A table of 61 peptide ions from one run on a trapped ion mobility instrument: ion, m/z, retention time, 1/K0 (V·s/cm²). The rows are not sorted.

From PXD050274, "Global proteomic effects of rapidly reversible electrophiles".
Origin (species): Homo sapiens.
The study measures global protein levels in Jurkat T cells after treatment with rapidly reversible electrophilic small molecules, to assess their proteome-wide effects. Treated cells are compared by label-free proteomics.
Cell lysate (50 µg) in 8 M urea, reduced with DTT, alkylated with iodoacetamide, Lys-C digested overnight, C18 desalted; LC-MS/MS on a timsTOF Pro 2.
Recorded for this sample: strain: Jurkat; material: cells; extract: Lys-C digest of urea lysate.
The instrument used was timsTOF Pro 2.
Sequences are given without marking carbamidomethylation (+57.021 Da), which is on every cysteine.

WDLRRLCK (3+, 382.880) RT 25.8 min; 1/K0 = 0.710
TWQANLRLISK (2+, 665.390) RT 31.1 min; 1/K0 = 0.982
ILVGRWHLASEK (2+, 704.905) RT 38.7 min; 1/K0 = 1.025
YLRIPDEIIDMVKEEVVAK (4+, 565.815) RT 47.6 min; 1/K0 = 0.844
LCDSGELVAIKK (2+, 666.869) RT 24.3 min; 1/K0 = 0.984
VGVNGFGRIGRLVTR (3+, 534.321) RT 29.4 min; 1/K0 = 0.839
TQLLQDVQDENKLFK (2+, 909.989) RT 34.0 min; 1/K0 = 1.180
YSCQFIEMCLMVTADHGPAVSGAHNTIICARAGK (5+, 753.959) RT 37.6 min; 1/K0 = 0.986
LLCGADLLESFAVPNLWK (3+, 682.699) RT 54.5 min; 1/K0 = 0.950
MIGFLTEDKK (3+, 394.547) RT 29.0 min; 1/K0 = 0.726
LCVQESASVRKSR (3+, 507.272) RT 26.5 min; 1/K0 = 0.778
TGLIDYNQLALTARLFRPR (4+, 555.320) RT 42.5 min; 1/K0 = 0.842
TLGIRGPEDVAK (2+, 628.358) RT 23.8 min; 1/K0 = 0.988
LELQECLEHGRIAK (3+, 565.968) RT 26.1 min; 1/K0 = 0.828
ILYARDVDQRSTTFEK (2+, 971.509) RT 23.7 min; 1/K0 = 1.156
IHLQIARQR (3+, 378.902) RT 19.4 min; 1/K0 = 0.742
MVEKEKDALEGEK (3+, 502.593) RT 16.4 min; 1/K0 = 0.802
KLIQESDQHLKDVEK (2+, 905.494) RT 18.9 min; 1/K0 = 1.108
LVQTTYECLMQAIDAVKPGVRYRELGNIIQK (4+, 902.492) RT 43.7 min; 1/K0 = 0.976
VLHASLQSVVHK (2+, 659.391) RT 22.4 min; 1/K0 = 0.988
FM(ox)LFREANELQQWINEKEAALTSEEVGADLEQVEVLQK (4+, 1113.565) RT 50.7 min; 1/K0 = 1.261
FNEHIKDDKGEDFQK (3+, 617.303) RT 18.1 min; 1/K0 = 0.866
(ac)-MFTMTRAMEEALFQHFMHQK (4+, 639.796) RT 52.0 min; 1/K0 = 0.835
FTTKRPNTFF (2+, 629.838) RT 27.9 min; 1/K0 = 0.932
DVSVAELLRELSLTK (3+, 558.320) RT 49.9 min; 1/K0 = 0.809
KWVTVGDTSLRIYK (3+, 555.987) RT 29.7 min; 1/K0 = 0.881
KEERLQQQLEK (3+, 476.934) RT 16.0 min; 1/K0 = 0.788
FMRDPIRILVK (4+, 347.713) RT 30.8 min; 1/K0 = 0.724
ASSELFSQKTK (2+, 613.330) RT 19.0 min; 1/K0 = 0.953
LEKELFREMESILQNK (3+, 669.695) RT 41.7 min; 1/K0 = 0.884
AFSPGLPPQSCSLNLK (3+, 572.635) RT 25.1 min; 1/K0 = 0.830
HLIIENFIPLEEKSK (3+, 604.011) RT 38.4 min; 1/K0 = 0.895
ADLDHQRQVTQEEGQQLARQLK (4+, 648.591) RT 26.5 min; 1/K0 = 0.907
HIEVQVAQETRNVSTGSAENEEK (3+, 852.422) RT 22.3 min; 1/K0 = 1.080
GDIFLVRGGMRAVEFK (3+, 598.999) RT 33.7 min; 1/K0 = 0.921
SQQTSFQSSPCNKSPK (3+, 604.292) RT 15.8 min; 1/K0 = 0.884
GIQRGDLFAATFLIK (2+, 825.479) RT 41.2 min; 1/K0 = 1.104
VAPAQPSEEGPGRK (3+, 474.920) RT 14.7 min; 1/K0 = 0.776
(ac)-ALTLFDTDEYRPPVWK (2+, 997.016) RT 48.1 min; 1/K0 = 1.206
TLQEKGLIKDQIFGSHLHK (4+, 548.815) RT 26.1 min; 1/K0 = 0.846
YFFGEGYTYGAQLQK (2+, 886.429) RT 36.8 min; 1/K0 = 1.092
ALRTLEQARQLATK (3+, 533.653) RT 23.6 min; 1/K0 = 0.814
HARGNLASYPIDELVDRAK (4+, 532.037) RT 30.3 min; 1/K0 = 0.867
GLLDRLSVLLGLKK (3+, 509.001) RT 48.4 min; 1/K0 = 0.801
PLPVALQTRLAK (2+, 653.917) RT 29.5 min; 1/K0 = 0.989
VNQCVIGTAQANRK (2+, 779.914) RT 18.1 min; 1/K0 = 1.039
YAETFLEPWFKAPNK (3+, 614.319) RT 40.0 min; 1/K0 = 0.903
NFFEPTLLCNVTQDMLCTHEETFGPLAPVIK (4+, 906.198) RT 53.2 min; 1/K0 = 1.060
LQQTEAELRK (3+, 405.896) RT 16.3 min; 1/K0 = 0.713
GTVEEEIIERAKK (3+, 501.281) RT 26.2 min; 1/K0 = 0.758
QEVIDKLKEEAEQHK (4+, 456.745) RT 26.0 min; 1/K0 = 0.744
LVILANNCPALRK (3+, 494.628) RT 28.1 min; 1/K0 = 0.786
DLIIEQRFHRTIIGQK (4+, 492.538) RT 29.0 min; 1/K0 = 0.793
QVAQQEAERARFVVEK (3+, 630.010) RT 22.5 min; 1/K0 = 0.885
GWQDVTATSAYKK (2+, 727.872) RT 24.4 min; 1/K0 = 1.037
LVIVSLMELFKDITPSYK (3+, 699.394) RT 56.6 min; 1/K0 = 0.972
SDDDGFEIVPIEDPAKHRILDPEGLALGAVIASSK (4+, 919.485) RT 44.8 min; 1/K0 = 1.093
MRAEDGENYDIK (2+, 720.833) RT 19.7 min; 1/K0 = 1.005
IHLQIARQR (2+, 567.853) RT 19.4 min; 1/K0 = 0.923
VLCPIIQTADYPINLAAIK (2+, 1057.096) RT 45.4 min; 1/K0 = 1.250
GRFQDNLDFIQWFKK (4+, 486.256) RT 40.8 min; 1/K0 = 0.778